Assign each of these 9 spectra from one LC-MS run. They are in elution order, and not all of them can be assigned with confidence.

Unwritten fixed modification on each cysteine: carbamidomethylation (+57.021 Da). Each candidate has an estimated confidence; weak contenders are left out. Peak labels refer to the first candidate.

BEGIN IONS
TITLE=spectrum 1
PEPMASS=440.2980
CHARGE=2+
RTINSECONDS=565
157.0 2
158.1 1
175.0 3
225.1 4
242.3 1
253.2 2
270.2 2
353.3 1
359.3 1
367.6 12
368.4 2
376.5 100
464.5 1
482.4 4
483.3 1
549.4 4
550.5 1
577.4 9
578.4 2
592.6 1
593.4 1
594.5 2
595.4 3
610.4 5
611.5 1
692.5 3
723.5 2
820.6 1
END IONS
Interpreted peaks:
ion	m/z
b6 2+	367.6
a5	549.4
b5	577.4
b5 13C	578.4
y5	610.4
y5 13C	611.5
y6	723.5
Possible identities: {"RLPPLRK": "99%"}
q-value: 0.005
Neutral mass: 878.581 Da
Cleavage: one end was not made by the enzyme

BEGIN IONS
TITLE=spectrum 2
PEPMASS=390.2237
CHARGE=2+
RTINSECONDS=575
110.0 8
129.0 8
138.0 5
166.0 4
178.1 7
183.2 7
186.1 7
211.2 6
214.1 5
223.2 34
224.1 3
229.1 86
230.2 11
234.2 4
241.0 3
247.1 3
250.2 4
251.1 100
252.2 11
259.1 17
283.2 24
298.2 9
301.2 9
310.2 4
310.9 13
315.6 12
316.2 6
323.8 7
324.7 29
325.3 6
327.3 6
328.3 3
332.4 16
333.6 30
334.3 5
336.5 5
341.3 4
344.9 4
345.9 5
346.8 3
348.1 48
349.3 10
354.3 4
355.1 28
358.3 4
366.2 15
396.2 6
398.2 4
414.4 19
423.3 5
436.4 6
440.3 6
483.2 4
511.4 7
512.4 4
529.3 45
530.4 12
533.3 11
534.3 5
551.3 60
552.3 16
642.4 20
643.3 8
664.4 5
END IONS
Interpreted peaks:
ion	m/z
y2-H2O	211.2
a2	223.2
y2	229.1
b2	251.1
b6 2+	324.7
b3-H2O	348.1
b3	366.2
y4-H2O	396.2
y4	414.4
b4	423.3
y5-H2O	511.4
y5	529.3
y5 13C	530.4
b5-H2O	533.3
b5	551.3
b5 13C	552.3
y6	642.4
y6 13C	643.3
Possible identities: {"HLDGKPL": "99%"}
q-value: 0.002
Neutral mass: 778.433 Da

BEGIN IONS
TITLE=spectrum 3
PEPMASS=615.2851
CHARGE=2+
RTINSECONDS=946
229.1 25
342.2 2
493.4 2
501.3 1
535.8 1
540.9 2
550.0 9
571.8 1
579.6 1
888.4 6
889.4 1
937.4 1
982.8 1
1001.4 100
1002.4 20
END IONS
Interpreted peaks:
ion	m/z
y2	229.1
y3	342.2
b10-H2O 2+	540.9
b10 2+	550.0
b8	888.4
b8 13C	889.4
b9	1001.4
b9 13C	1002.4
Possible identities: {"SCM[Oxidation]VGHEALPL": "95%"}
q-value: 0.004
Neutral mass: 1228.556 Da

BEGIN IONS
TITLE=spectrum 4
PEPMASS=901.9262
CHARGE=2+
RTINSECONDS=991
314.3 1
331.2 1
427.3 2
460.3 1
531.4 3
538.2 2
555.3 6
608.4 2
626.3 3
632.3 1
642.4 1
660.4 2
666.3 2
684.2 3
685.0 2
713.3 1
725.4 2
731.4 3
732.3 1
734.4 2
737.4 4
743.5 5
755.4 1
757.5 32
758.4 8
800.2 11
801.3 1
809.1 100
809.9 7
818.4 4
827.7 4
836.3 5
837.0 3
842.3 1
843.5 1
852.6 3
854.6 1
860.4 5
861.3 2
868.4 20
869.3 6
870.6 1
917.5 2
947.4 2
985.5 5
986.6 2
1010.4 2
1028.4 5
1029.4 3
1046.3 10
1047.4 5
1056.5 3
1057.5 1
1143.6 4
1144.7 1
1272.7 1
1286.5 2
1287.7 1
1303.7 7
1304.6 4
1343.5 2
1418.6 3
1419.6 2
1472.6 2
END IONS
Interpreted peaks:
ion	m/z
y4	460.3
y5	531.4
y7	757.5
y7 13C	758.4
b8-H2O or y15-H2O 2+	800.2
y15 2+	809.1
b8	818.4
y16 2+	852.6
y8-H2O	868.4
y8-H2O 13C	869.3
b9	917.5
y9	985.5
y9 13C	986.6
b10-H2O	1028.4
b10-H2O 13C	1029.4
b10	1046.3
b10 13C	1047.4
y10	1056.5
y10 13C	1057.5
y12-NH3	1286.5
y12-NH3 13C	1287.7
y12	1303.7
y12 13C	1304.6
y13	1418.6
y13 13C	1419.6
b14	1472.6
Possible identities: {"VSPTDCSAVEPEAEKAL": "99%"}
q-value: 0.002
Neutral mass: 1801.838 Da
Cleavage: one end was not made by the enzyme

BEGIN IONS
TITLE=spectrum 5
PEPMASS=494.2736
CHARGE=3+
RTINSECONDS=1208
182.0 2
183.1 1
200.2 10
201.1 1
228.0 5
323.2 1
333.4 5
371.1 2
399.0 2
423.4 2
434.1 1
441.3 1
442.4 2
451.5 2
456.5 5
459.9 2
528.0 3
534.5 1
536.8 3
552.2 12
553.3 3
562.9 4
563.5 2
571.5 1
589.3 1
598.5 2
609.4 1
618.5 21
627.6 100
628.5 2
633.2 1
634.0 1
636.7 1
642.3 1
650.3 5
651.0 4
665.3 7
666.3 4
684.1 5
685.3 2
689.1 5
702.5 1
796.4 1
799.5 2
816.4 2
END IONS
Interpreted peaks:
ion	m/z
y1	182.0
a2	200.2
b2	228.0
y5 2+	333.4
y4	552.2
y4 13C	553.3
y9 2+	562.9
y10-H2O 2+	618.5
y10 2+	627.6
b11 2+	650.3
y5	665.3
y5 13C	666.3
y11 2+	684.1
y6	796.4
b7	816.4
Possible identities: {"NIEKISMLEKIY": "99%"}
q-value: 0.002
Neutral mass: 1479.799 Da
Cleavage: one end was not made by the enzyme

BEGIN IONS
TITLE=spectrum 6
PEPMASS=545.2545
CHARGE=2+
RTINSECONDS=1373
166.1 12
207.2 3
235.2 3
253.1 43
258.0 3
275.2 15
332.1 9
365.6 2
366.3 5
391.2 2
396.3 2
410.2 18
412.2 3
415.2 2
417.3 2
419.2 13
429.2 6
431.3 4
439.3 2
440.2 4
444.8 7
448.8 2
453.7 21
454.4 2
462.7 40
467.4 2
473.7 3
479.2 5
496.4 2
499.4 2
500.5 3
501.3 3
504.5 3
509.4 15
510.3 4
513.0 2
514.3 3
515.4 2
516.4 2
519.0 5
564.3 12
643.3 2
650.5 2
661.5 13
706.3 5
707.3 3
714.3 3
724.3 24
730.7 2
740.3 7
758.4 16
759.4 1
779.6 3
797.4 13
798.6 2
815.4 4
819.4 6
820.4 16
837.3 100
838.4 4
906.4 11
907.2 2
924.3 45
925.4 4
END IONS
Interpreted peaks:
ion	m/z
y1	166.1
y2-H2O	235.2
y2	253.1
b2-NH3	258.0
b2	275.2
b3	332.1
y3	366.3
b4-NH3	412.2
b4	429.2
y4	467.4
y5	564.3
y6-H2O	643.3
y6	661.5
b7-H2O	706.3
b7	724.3
y7-H2O	740.3
y7	758.4
y7 13C	759.4
y8-H2O	797.4
y8-H2O 13C	798.6
y8	815.4
b8-H2O	819.4
b8-NH3	820.4
b8	837.3
b8 13C	838.4
b9-H2O	906.4
b9-H2O 13C	907.2
b9	924.3
b9 13C	925.4
Possible identities: {"NCGPPPTLSF": "99%"}
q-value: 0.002
Neutral mass: 1088.494 Da
Cleavage: one end was not made by the enzyme

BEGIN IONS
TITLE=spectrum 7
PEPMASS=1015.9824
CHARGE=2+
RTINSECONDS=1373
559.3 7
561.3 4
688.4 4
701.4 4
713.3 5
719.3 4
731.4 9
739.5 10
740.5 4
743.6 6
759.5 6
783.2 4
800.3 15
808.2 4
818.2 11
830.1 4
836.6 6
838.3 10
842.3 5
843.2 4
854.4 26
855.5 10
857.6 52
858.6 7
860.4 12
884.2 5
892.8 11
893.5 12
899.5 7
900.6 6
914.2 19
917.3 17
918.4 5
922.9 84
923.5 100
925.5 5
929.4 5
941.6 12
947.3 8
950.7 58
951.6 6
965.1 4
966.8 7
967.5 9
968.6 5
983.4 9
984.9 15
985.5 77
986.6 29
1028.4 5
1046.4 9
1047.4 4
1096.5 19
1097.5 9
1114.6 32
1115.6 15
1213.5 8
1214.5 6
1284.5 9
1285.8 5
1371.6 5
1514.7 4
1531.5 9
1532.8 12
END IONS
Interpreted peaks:
ion	m/z
y5	559.3
y6	688.4
a7	719.3
y7	759.5
b8-H2O	800.3
b8	818.2
b9-H2O	899.5
y17-H2O 2+	914.2
b9	917.3
b9 13C	918.4
y17 2+	922.9
b18 2+	950.7
y9-H2O	967.5
y9	985.5
y9 13C	986.6
b10-H2O	1028.4
b10	1046.4
b10 13C	1047.4
y10-H2O	1096.5
y10-H2O 13C	1097.5
y10	1114.6
y10 13C	1115.6
y11	1213.5
y11 13C	1214.5
y12	1284.5
y14-NH3	1514.7
Possible identities: {"VSPTDCSAVEPEAEKALDL": "99%"}
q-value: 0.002
Neutral mass: 2029.950 Da
Cleavage: one end was not made by the enzyme

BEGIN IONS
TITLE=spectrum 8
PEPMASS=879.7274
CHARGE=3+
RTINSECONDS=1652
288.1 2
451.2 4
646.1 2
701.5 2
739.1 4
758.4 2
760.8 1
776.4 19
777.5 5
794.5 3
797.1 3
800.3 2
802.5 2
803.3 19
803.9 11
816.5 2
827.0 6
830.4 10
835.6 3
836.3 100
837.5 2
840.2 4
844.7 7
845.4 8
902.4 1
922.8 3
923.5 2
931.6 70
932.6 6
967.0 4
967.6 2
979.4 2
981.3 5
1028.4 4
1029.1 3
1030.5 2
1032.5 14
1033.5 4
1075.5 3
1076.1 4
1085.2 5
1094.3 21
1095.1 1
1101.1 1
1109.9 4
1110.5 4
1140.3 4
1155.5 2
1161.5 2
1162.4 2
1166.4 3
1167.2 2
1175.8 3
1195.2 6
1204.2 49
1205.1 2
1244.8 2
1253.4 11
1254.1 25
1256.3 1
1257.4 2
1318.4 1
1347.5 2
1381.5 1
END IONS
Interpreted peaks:
ion	m/z
b3	451.2
b10 2+	646.1
b6-H2O	758.4
b6	776.4
b6 13C	777.5
b12-H2O 2+	794.5
b12 2+	803.3
y7-H2O	816.5
y8 or y15 2+	931.6
b15 2+	967.0
y16 2+	981.3
y9	1032.5
y9 13C	1033.5
b17 2+	1075.5
y18 2+	1094.3
b18 2+	1140.3
y19 2+	1175.8
b19 2+	1204.2
b20 2+	1253.4
Possible identities: {"TWYPEVPKCEWETPEGCEQVL": "99%"}
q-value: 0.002
Neutral mass: 2636.160 Da
Cleavage: one end was not made by the enzyme

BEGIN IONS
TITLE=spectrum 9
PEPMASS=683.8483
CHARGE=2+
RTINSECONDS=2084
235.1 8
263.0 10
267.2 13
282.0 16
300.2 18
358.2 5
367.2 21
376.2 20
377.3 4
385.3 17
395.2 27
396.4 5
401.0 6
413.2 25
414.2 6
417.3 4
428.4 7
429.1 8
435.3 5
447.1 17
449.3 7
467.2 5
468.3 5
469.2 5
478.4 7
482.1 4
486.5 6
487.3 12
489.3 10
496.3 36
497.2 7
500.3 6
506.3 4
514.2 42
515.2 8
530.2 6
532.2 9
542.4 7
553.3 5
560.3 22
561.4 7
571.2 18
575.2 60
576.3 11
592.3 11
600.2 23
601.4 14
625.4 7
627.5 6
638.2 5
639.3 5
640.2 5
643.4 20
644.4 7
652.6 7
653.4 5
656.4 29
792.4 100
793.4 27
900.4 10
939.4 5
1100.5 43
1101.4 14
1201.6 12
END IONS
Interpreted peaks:
ion	m/z
y2	267.2
y4	467.2
b5	575.2
b5 13C	576.3
y7	792.4
y7 13C	793.4
b8	900.4
y8	939.4
b10	1100.5
b10 13C	1101.4
b11	1201.6
Possible identities: {"LAQDFLPDSITF": "80%"}
Neutral mass: 1365.682 Da

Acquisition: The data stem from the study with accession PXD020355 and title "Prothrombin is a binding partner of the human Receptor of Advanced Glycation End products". Material from Homo sapiens was analysed. Protease for the digest: chymotrypsin. The instrument in this experiment was LTQ Orbitrap; ions were fragmented by CID. Fragment m/z values are accurate only to about 0.5.